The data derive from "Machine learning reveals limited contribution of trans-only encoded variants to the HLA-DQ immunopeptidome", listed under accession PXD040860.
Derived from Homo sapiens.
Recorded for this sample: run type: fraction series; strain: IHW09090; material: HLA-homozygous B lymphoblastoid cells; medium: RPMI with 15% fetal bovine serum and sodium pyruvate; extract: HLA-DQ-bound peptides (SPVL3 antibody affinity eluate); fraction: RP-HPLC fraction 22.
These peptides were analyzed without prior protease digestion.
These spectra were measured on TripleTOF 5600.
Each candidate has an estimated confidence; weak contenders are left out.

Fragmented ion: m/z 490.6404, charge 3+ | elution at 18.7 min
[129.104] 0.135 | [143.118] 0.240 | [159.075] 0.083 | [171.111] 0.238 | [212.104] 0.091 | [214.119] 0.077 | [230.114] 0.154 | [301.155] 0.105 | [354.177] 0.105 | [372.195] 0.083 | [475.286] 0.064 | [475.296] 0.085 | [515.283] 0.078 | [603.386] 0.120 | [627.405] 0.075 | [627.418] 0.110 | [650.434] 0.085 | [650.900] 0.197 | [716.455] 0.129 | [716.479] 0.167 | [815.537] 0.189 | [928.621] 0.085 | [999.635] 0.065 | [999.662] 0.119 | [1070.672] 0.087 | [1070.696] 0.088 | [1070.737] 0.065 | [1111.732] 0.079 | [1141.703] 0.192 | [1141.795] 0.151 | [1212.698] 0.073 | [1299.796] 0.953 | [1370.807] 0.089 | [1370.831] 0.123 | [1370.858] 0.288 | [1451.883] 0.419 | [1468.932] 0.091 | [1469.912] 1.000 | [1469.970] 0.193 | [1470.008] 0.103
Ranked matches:
1) VASAAAALVLKAKSVA, 99%
Modifications: none
Molecular formula: C66H120N18O19
Calculated mass: 1468.8977 Da
Matched intensity: 53%
Backbone bonds with an ion: 9 of 15
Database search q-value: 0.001
Protein: Talin-1 (TLN1, Q9Y490)
Organism: Homo sapiens
Precursor neutral mass: 1468.899 Da
Ion assignments:
[129.104] 0.135 unassigned | [143.118] 0.240 a_2 | [159.075] 0.083 unassigned | [171.111] 0.238 b_2 | [212.104] 0.091 internal-ASA-H2O | [214.119] 0.077 internal-AAA | [230.114] 0.154 internal-ASA | [301.155] 0.105 unassigned | [354.177] 0.105 unassigned | [372.195] 0.083 unassigned | [475.286] 0.064 y_5 | [475.296] 0.085 unassigned | [515.283] 0.078 unassigned | [603.386] 0.120 y_6 | [627.405] 0.075 unassigned | [627.418] 0.110 unassigned | [650.434] 0.085 unassigned | [650.900] 0.197 unassigned | [716.455] 0.129 y_7 | [716.479] 0.167 unassigned | [815.537] 0.189 y_8 | [928.621] 0.085 y_9 | [999.635] 0.065 unassigned | [999.662] 0.119 y_10 | [1070.672] 0.087 unassigned | [1070.696] 0.088 y_11 | [1070.737] 0.065 unassigned | [1111.732] 0.079 unassigned | [1141.703] 0.192 unassigned | [1141.795] 0.151 unassigned | [1212.698] 0.073 unassigned | [1299.796] 0.953 y_14 | [1370.807] 0.089 unassigned | [1370.831] 0.123 y_15 | [1370.858] 0.288 unassigned | [1451.883] 0.419 unassigned | [1468.932] 0.091 unassigned | [1469.912] 1.000 precursor | [1469.970] 0.193 unassigned | [1470.008] 0.103 unassigned